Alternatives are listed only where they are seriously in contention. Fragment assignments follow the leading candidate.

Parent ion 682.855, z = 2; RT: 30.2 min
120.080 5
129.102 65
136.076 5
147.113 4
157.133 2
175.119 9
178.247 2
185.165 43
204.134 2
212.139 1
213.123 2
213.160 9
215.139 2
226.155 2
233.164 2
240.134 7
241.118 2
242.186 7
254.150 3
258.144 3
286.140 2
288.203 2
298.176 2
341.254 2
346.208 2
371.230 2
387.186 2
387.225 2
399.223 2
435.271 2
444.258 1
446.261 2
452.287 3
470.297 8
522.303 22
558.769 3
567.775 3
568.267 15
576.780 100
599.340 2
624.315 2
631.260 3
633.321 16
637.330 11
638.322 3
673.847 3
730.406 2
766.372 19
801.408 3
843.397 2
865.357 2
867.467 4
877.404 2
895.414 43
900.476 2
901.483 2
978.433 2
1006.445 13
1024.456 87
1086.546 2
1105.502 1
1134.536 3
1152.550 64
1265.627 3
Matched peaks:
* 120.080 = imm F
* 175.119 = y1
* 185.165 = a2
* 213.160 = b2
* 240.134 = internal KE-H2O
* 242.186 = internal IK
* 258.144 = internal KE
* 288.203 = y2
* 341.254 = b3
* 371.230 = internal IKE
* 387.186 = internal KEE
* 435.271 = y3
* 452.287 = b4-H2O
* 470.297 = b4
* 522.303 = y4
* 567.775 = y9-H2O^2+
* 568.267 = y9-NH3^2+
* 576.780 = y9^2+
* 599.340 = b5
* 624.315 = y10-H2O^2+
* 633.321 = y10^2+
* 637.330 = y5
* 673.847 = parent-H2O^2+
* 766.372 = y6
* 877.404 = y7-H2O
* 895.414 = y7
* 1006.445 = y8-H2O
* 1024.456 = y8
* 1134.536 = y9-H2O
* 1152.550 = y9
* 1265.627 = y10
Potential peptides:
- VIKEEEDSFLR: 0.99
Monoisotopic mass: 1363.6983 Da
Bonds covered: 10 of 10
Protein: Alanine--tRNA ligase (alaS, A0AAD1BIR5)

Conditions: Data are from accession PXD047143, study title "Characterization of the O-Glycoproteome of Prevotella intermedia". Sample source (organism): Prevotella intermedia ATCC 25611 = DSM 20706. Prevotella intermedia was fractionated into membrane, soluble, detergent-extracted inner membrane and outer membrane vesicle samples to characterise its O-glycoproteome. Some membrane and vesicle samples were partially deglycosylated with trifluoromethanesulfonic acid. Proteins were separated by SDS-PAGE into 12 gel segments, digested and analysed by LC-MS/MS. Recorded for this sample: strain: ATCC 25611. The peptides result from digestion with trypsin. Instrument | Orbitrap Fusion Lumos.